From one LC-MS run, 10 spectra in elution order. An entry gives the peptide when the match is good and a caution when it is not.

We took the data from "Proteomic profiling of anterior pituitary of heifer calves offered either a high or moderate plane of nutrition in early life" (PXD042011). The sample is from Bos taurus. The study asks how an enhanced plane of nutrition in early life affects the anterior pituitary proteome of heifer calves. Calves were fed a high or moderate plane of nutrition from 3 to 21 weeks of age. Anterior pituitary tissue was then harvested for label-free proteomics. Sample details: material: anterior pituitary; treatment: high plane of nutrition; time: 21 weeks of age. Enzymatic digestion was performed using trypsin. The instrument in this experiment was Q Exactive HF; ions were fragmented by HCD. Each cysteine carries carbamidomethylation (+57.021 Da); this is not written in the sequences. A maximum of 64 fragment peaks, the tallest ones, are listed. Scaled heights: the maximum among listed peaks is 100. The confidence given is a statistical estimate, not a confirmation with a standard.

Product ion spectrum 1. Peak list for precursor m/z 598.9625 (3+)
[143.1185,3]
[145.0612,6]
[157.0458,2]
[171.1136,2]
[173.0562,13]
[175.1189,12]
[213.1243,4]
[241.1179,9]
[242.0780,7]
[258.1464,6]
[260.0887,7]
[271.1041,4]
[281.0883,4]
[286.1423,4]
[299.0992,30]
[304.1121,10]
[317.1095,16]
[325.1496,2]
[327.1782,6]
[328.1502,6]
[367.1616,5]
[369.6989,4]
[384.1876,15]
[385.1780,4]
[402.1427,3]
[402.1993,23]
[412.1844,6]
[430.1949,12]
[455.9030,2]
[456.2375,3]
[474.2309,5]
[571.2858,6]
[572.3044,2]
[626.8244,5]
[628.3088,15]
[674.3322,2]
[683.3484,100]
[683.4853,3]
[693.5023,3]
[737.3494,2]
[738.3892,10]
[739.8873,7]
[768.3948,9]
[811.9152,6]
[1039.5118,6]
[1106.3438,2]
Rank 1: GDSGLP(+15.99)GRP(+15.99)GP(+15.99)KGPP(+15.99)GER
Reliability: favoured
Ions assigned: y13++ at 683.3484, b4-H2O+ at 299.0992, a5+ at 402.1993, b4+ at 317.1095, y6+ at 628.3088, b2+ at 173.0562, b5+ at 430.1949, y1+ at 175.1189, y7-H2O+ at 738.3892, y15++ at 768.3948, y14++ at 739.8873, b3+ at 260.0887, b3-H2O+ at 242.0780, y16++ at 811.9152, int. P(+15.99)GR at 327.1782, b5-H2O+ at 412.1844, y5+ at 571.2858, a2+ at 145.0612, y10+ at 1039.5118, int. SGL at 258.1464, y4+ at 474.2309, y12++ at 626.8244, y5++ at 286.1423, y7-H2O++ at 369.6989, int. GL-CO at 143.1185, int. GPP(+15.99)G at 325.1496, b16-H2O++ at 737.3494, y13-H2O++ at 674.3322, int. GL at 171.1136

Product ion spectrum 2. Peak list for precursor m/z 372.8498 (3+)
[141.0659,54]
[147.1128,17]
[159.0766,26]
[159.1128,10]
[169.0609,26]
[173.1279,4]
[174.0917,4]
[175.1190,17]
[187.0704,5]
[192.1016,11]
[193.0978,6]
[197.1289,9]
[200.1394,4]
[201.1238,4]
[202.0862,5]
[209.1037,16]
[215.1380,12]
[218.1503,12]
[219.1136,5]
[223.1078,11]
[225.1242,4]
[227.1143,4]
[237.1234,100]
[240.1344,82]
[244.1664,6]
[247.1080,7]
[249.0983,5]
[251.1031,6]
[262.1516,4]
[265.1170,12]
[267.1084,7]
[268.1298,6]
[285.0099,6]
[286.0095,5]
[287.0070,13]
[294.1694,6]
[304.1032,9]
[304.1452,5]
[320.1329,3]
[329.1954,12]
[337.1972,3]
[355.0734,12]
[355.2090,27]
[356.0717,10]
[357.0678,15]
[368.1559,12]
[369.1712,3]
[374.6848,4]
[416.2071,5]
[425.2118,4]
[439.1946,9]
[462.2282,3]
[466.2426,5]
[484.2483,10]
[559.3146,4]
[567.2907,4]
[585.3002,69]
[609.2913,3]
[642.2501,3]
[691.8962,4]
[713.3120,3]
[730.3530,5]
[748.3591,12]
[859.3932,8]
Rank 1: D(-18.01)AVTYTEHAK
Reliability: favoured
Other candidates: DAVT(-18.01)YTEHAK (outside chance)
The doubt is over which residue is modified.
Ions assigned for the first candidate: int. TY-CO at 237.1234, a3+ at 240.1344, y5+ at 585.3002, a2+ at 141.0659, y3+ at 355.2090, b2+ at 169.0609, y1+ at 147.1128, int. HA at 209.1037, y2+ at 218.1503, int. TEH at 368.1559, int. TY at 265.1170, y6+ at 748.3591, y4+ at 484.2483, int. TEHA at 439.1946, int. TY-H2O at 247.1080, int. EH at 267.1084, b3+ at 268.1298, y4-H2O+ at 466.2426, int. EH-H2O at 249.0983, y6-H2O+ at 730.3530, y7-H2O++ at 416.2071, y5-H2O+ at 567.2907, y6++ at 374.6848, y7++ at 425.2118, y2-H2O+ at 200.1394, y2-NH3+ at 201.1238, y3-H2O+ at 337.1972

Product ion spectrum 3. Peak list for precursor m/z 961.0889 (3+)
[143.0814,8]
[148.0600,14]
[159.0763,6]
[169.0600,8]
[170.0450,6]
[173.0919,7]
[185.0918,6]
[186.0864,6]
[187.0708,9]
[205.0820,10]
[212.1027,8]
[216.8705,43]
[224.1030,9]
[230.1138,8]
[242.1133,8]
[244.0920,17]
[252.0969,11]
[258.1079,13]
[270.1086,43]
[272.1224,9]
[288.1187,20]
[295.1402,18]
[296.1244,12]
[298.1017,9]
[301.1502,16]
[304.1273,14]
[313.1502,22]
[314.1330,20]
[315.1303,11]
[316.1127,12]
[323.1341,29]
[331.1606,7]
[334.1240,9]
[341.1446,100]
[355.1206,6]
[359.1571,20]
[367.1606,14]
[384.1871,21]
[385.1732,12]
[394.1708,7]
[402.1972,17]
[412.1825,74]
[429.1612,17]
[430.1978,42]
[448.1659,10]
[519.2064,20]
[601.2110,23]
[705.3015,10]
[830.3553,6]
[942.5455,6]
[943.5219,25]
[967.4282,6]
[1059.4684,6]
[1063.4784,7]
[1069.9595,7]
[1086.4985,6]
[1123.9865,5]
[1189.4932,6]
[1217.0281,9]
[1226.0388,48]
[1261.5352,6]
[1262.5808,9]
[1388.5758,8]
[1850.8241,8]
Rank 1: EGTAAPSEN(+0.98)GDTKTEEAQKTESVANEGE with an M+1 precursor
Reliability: probable
Ions assigned: b4-H2O+ at 341.1446, b5-H2O+ at 412.1825, y23++ at 1226.0388, b3-H2O+ at 270.1086, b5+ at 430.1978, int. PSEN(+0.98)GD at 601.2110, y5+ at 519.2064, b3+ at 288.1187, int. PSE at 314.1330, b4+ at 359.1571, int. PSEN(+0.98) at 429.1612, a5+ at 402.1972, int. NE at 244.0920, int. GTAA at 301.1502, y1+ at 148.0600, int. PSE-H2O at 296.1244, y3-H2O+ at 316.1127, int. APSE at 385.1732, int. ANE at 315.1303, y7+ at 705.3015, y2+ at 205.0820, y4+ at 448.1659, y12+ at 1262.5808, b24++ at 1217.0281, b2+ at 187.0708, y3+ at 334.1240, b2-H2O+ at 169.0600, int. GTA-H2O at 212.1027, int. AA at 143.0814, int. GTA at 230.1138, int. TA at 173.0919, a4+ at 331.1606, y10+ at 1063.4784, y24++ at 1261.5352, int. AN at 186.0864, int. PS at 185.0918, a2+ at 159.0763

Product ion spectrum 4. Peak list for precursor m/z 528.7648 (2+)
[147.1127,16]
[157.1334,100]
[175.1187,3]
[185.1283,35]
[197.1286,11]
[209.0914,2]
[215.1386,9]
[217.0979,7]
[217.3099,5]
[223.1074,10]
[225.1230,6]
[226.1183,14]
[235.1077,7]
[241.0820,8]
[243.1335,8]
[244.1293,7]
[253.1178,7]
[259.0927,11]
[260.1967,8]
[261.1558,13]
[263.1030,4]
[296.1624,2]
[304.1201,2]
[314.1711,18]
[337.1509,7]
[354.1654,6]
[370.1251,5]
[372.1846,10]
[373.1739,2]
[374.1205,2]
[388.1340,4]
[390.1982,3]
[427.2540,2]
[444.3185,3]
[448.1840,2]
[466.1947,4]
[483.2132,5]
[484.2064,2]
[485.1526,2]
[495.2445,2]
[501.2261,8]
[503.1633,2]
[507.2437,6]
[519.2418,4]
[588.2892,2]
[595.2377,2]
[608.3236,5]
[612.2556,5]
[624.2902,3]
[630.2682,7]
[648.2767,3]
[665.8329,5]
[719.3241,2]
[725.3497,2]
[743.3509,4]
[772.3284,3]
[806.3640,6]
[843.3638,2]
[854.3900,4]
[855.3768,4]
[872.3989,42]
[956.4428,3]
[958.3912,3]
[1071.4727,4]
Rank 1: unassigned

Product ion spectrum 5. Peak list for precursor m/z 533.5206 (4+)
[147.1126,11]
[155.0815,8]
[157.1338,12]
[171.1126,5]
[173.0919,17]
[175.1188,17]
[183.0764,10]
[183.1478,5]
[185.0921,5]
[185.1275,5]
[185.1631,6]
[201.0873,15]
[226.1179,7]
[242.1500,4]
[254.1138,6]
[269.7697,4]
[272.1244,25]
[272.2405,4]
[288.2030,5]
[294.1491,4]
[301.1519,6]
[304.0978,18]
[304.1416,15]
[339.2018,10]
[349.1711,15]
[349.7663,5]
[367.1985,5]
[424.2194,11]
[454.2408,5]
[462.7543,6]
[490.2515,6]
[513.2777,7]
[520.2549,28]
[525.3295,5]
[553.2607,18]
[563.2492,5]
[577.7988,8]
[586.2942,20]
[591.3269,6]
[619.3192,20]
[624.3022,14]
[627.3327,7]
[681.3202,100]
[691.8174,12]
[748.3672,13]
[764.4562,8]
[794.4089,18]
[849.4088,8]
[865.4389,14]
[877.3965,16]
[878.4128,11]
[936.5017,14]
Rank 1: RSFEVEEVETPNSTPPRR with an M+1 precursor
Reliability: secure
Ions assigned: b4+ at 520.2549, b5+ at 619.3192, b9++ at 553.2607, y1+ at 175.1188, b7+ at 877.3965, b6+ at 748.3672, y10++ at 577.7988, a7+ at 849.4088, y9++ at 513.2777, y11++ at 627.3327, y8++ at 462.7543, a5+ at 591.3269, y4+ at 525.3295, y8-NH3++ at 454.2408

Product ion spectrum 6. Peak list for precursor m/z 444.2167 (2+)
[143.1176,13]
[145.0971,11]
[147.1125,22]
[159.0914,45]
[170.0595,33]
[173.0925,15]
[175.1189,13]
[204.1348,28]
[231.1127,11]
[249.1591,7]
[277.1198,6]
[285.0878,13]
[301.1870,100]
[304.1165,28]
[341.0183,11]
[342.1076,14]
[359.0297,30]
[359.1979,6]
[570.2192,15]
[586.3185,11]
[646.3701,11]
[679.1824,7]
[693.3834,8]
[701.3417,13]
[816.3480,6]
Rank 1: WDGLDPGK
Reliability: secure
Ions assigned: y3+ at 301.1870, imm(W) at 159.0914, y2+ at 204.1348, y1+ at 147.1125, y7+ at 701.3417, y6+ at 586.3185

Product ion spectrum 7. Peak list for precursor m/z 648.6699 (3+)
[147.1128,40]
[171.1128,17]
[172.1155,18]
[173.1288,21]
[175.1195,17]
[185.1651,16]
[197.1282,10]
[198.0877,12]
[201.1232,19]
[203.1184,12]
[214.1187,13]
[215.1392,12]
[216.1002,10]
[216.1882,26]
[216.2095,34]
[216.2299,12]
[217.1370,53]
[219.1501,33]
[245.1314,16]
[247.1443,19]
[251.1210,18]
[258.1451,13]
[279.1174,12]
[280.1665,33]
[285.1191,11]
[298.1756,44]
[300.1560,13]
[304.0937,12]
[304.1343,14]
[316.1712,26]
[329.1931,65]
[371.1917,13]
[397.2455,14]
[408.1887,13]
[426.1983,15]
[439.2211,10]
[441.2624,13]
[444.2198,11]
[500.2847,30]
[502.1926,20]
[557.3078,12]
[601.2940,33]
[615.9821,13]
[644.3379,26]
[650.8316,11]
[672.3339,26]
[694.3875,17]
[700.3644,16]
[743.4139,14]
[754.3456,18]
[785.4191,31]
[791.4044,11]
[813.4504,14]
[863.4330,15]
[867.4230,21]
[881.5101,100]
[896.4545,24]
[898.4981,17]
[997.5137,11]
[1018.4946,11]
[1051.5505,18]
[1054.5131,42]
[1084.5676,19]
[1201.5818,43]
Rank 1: VFT(-18.01)NSLVFGTSDRVYEK
Reliability: uncertain
Other candidates: VFTNS(-18.01)LVFGTSDRVYEK (uncertain)
The doubt is over which residue is modified.
Ions assigned for the first candidate: y10+ at 1201.5818, y9+ at 1054.5131, y1+ at 147.1128, y10++ at 601.2940, a2+ at 219.1501, b6+ at 644.3379, y7+ at 896.4545, b2+ at 247.1443, y5+ at 694.3875, b7+ at 743.4139, y2-H2O+ at 258.1451, y11++ at 650.8316, b4+ at 444.2198, int. T(-18.01)NS at 285.1191, y6-H2O+ at 791.4044, y8+ at 997.5137, y3+ at 439.2211

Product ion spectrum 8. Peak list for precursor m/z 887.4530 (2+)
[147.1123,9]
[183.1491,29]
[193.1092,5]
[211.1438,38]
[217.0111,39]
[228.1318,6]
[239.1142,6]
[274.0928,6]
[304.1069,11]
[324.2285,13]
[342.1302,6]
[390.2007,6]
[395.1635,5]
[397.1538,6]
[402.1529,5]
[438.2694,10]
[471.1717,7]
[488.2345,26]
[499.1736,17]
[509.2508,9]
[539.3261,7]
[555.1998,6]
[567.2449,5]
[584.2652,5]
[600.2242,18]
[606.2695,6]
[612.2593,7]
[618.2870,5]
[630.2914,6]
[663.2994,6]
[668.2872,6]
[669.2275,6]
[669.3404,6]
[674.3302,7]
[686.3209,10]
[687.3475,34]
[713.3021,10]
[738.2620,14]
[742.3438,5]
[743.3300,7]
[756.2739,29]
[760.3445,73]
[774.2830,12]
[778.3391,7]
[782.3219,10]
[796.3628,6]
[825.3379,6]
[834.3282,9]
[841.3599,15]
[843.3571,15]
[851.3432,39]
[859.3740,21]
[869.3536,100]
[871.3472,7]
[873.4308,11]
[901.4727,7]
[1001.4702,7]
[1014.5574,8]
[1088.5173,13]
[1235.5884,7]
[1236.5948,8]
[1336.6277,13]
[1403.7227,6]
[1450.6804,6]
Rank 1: PLLNTFSQLPGSENEK
Reliability: secure
Ions assigned: y7+ at 760.3445, b2+ at 211.1438, a2+ at 183.1491, y10+ at 1088.5173, b3+ at 324.2285, y12+ at 1336.6277, y8+ at 873.4308, b4+ at 438.2694, y1+ at 147.1123, y11+ isotope at 1236.5948, b9+ at 1014.5574, y9+ at 1001.4702, y7-NH3+ at 743.3300, b5+ at 539.3261, b8+ at 901.4727, y11+ at 1235.5884, y13+ at 1450.6804, y6+ at 663.2994, y3+ at 390.2007, y5+ at 606.2695, y7-H2O+ at 742.3438, y11++ at 618.2870

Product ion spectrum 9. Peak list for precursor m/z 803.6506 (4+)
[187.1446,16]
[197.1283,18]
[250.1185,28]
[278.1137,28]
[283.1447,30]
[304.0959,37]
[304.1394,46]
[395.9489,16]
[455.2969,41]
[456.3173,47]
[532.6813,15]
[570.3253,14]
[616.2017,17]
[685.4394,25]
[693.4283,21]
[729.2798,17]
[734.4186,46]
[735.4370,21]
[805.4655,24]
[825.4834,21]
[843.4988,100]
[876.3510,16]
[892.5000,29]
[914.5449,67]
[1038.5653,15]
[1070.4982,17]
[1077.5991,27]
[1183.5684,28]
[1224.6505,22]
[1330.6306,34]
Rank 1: NYSEGLTIHTHIVSTSNFSETSAFMPVLK with an M+1 precursor
Reliability: uncertain
Ions assigned: y4+ at 456.3173, y6+ at 734.4186, y8+ at 892.5000, b2+ at 278.1137, a2+ at 250.1185, y7+ at 805.4655, y5-NH3+ at 570.3253

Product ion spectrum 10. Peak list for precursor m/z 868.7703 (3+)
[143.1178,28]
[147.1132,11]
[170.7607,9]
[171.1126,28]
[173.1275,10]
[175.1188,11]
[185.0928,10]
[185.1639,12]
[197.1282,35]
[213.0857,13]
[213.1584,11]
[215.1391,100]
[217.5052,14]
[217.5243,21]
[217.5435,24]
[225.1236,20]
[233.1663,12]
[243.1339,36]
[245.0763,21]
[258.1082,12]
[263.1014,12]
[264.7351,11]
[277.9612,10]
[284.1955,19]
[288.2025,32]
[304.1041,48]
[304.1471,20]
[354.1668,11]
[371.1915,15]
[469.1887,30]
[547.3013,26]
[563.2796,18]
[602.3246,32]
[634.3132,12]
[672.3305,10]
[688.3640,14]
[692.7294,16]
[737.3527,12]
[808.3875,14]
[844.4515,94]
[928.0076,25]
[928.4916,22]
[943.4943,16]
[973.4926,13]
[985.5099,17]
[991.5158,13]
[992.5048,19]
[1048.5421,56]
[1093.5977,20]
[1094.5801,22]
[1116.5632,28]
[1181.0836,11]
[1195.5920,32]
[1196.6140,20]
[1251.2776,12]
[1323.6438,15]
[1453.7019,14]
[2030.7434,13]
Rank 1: EIEDFDGLEALRLEGNTVGVEAAR with an M+1 precursor
Reliability: probable
Ions assigned: a2+ at 215.1391, b2+ at 243.1339, y6+ at 602.3246, b4-H2O+ at 469.1887, y21++ at 1116.5632, y18++ at 928.0076, b2-H2O+ at 225.1236, y19++ at 985.5099, int. GLEA at 371.1915, y10+ at 973.4926, y22++ at 1181.0836, y1+ at 175.1188, b3-H2O+ at 354.1668